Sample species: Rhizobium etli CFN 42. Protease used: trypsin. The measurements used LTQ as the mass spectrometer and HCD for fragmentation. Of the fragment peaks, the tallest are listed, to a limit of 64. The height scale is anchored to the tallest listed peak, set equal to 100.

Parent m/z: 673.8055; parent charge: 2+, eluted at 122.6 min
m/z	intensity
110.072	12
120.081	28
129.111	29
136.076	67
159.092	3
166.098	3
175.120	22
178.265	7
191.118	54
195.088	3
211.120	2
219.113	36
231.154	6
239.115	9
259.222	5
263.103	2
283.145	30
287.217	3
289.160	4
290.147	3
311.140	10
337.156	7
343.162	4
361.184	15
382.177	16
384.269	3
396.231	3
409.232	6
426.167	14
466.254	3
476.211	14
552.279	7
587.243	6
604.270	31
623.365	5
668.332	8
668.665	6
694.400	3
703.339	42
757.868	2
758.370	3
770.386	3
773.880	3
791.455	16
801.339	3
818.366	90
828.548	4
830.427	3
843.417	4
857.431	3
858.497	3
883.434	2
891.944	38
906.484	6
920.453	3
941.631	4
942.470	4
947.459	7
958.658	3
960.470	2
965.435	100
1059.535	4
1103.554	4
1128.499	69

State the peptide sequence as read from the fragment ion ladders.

Taking the precursor at m/z 673.8055 with its charge of 2+, we get a neutral mass of 1345.596 Da.

Here is the y series, read from the C-terminus and starting from water plus a proton (19.018):
y1 175.120: +156.102 = R
y2 290.147: +115.027 = D
y3 361.184: +71.037 = A
y4 476.211: +115.027 = D
y5 604.270: +128.059 = Q
y6 703.339: +99.069 = V
y7 818.366: +115.027 = D
y8 965.435: +147.069 = F
y9 1128.499: +163.064 = Y
Spacing between the final y ion and MH+: 218.10 = a gap, perhaps A + F

b series, read from the N-terminus, starting from a proton (1.007):
b2 219.113: +218.106 = a gap, perhaps A + F
b3 382.177: +163.064 = Y

These singly charged ions give only part of the sequence: [218.106 Da]YFDVQDADR.

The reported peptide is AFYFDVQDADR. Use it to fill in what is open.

218.106: AF, 218.106 by calculation
Whole peptide: calculated 1345.594 Da, measured 1345.596.

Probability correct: 99%
Peak annotations: {"120.081": "imm(F)", "136.076": "imm(Y)", "175.120": "y1", "191.118": "a2", "219.113": "b2", "263.103": "int FD", "283.145": "int FY-CO", "290.147": "y2", "311.140": "int FY", "343.162": "int DVQ", "361.184": "y3", "382.177": "b3", "426.167": "int YFD", "476.211": "y4", "587.243": "y5-NH3", "604.270": "y5", "703.339": "y6", "801.339": "y7-NH3", "818.366": "y7", "965.435": "y8", "1128.499": "y9"}